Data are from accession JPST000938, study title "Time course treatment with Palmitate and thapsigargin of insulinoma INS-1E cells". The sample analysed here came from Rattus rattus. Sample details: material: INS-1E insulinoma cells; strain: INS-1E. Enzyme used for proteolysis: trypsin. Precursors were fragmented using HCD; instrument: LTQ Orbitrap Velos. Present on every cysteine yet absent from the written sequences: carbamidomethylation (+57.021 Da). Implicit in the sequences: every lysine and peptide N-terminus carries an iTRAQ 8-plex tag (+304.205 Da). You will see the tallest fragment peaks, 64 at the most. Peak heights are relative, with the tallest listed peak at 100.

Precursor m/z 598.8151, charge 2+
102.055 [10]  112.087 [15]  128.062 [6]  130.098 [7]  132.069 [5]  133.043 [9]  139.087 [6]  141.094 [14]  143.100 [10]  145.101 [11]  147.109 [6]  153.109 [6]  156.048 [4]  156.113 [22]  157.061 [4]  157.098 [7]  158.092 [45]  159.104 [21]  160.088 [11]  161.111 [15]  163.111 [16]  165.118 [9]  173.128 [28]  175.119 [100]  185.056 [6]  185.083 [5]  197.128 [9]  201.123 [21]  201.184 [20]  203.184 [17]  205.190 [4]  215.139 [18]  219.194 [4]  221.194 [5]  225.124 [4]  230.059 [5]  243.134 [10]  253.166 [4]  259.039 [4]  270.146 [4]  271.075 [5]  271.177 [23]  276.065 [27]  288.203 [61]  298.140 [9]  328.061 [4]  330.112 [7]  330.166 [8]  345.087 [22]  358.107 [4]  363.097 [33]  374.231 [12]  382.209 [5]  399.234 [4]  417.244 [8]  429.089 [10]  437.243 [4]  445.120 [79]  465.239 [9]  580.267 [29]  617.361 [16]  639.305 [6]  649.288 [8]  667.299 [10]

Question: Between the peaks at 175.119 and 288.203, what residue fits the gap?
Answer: Observed difference: 113.084. Matching residue: leucine or isoleucine (L/I). Residue mass: 113.084.

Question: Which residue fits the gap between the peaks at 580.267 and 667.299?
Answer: For a gap of 87.032, the match is serine (S), with residue mass 87.032.

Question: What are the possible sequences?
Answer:
- CDSLELR	0.99

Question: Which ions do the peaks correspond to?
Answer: y1 (175.12), y2 (288.20), y3 (417.24), y5 (617.36), b1 (465.24), b2 (580.27), b3 (667.30), y1-17 (158.09), y2-17 (271.18), y3-18 (399.23), b3-18 (649.29), a1 (437.24), a3 (639.31), internal-SLE (330.17), immonium E (102.06), immonium R-17 (112.09), immonium C(cam) (133.04)

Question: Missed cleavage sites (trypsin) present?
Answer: None present.

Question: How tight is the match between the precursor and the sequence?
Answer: The theoretical m/z is 598.8160, which gives an error of -1.4 ppm.

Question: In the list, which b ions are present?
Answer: b1, b2 and b3.

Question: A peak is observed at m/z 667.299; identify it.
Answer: Identity of m/z 667.299: b3 - the first 3 residues (CDS), charge 1+.